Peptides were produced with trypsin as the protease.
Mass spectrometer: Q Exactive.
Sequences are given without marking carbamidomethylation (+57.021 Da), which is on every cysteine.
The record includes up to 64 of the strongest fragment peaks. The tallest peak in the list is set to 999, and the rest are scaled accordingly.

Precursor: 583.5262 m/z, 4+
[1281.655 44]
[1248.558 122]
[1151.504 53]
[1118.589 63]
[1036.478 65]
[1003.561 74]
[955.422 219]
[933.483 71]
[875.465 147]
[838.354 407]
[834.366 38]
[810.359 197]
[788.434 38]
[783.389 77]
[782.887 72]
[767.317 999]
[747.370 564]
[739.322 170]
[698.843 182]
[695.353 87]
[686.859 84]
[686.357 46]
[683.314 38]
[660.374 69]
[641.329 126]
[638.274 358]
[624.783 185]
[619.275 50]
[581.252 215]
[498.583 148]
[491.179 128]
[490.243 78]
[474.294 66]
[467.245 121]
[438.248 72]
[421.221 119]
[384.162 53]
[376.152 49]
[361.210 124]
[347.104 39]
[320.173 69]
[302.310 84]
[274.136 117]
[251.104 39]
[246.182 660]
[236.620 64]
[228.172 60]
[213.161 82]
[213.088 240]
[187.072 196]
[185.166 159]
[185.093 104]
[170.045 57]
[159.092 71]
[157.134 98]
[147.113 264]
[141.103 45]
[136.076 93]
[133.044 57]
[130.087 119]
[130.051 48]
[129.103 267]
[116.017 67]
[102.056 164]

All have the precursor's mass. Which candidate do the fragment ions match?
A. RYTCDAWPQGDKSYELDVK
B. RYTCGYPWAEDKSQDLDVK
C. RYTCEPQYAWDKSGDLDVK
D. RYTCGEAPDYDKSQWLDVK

Answer: D
Per candidate, the matched b and y ions number 12 for A, 8 for B, 8 for C and 22 for D.

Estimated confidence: almost certain
Peaks accounted for: 767.317 = b(6) | 246.182 = y(2) | 747.370 = y(12)(2+) | 838.354 = b(7) | 638.274 = b(5) | 129.103 = y(1)-18 | 147.113 = y(1) | 213.088 = PD internal | 581.252 = b(4) | 810.359 = a(7) | 187.072 = GE internal | 698.843 = y(11)(2+) | 739.322 = a(6) | 102.056 = E immonium | 498.583 = y(12)(3+) | 875.465 = y(7) | 491.179 = PDYD internal | 641.329 = y(10)(2+) | 361.210 = y(3) | 421.221 = b(3) | 130.087 = y(1)-17 | 185.093 = PD-28 internal | 136.076 = Y immonium | 783.389 = y(13)(2+) M+1 | 1003.561 = y(8) | 782.887 = y(13)(2+) | 159.092 = W immonium | 660.374 = y(5) | 320.173 = b(2) | 474.294 = y(4) | 1118.589 = y(9) | 228.172 = y(2)-18 | 133.044 = C(cam) immonium | 384.162 = b(6)(2+) | 619.275 = PDYDK internal | 376.152 = PDY internal | 1281.655 = y(10) | 347.104 = CGE internal | 788.434 = y(6)